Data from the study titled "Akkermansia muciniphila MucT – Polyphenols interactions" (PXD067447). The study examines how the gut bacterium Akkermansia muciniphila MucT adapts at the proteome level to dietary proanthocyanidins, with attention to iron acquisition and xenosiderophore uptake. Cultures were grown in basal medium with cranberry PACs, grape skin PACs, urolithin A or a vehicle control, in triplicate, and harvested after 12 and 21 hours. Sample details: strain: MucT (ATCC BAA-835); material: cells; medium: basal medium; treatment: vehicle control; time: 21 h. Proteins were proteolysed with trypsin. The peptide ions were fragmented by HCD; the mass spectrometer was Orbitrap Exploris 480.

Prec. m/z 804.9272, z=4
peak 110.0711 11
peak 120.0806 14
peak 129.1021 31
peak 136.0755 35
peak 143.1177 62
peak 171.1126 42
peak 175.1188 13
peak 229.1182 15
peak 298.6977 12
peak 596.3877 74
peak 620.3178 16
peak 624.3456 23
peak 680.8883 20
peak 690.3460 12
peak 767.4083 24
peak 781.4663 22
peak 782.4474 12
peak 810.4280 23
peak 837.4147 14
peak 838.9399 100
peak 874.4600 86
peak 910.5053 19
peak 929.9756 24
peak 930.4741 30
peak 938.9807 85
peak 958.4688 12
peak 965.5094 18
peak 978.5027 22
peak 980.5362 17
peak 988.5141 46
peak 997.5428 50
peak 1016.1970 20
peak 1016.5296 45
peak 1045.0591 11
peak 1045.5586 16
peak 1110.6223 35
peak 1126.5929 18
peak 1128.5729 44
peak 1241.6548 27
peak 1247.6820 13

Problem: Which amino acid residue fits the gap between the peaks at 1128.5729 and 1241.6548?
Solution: The step is 113.0819; leucine or isoleucine (L/I) has residue mass 113.0841 and matches it.

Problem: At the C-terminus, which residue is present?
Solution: R, arginine.

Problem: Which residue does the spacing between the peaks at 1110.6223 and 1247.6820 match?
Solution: The peaks are 137.0597 apart, matching histidine (H) with residue mass 137.0589.

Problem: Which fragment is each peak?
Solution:
110.07  H immonium
120.08  F immonium
136.08  Y immonium
143.12  a2
171.11  b2
175.12  y1
229.12  int. ID
298.70  y5(2+)
596.39  y5
624.35  y11(2+)
680.89  y12(2+)
690.35  b6
781.47  y7
810.43  y15(2+)
837.41  b7
838.94  y16(2+)
874.46  y17(2+)
910.51  y8
929.98  y18-H2O(2+)
930.47  y18-NH3(2+)
938.98  y18(2+)
965.51  b8
978.50  y26(3+)
988.51  y19(2+)
997.54  y9
1016.20  y27(3+)
1016.53  y27(3+) 13C
1045.06  y20(2+)
1045.56  y20(2+) 13C
1110.62  y10
1126.59  y21(2+)
1128.57  b9
1241.65  b10
1247.68  y11

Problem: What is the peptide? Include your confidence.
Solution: AVIDQYFKYLVEAGGSDLHLSEGQPPKVR
Reliability: 99%
Could also be: none

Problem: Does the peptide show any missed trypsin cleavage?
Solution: Missed after K8 and K27; count 2.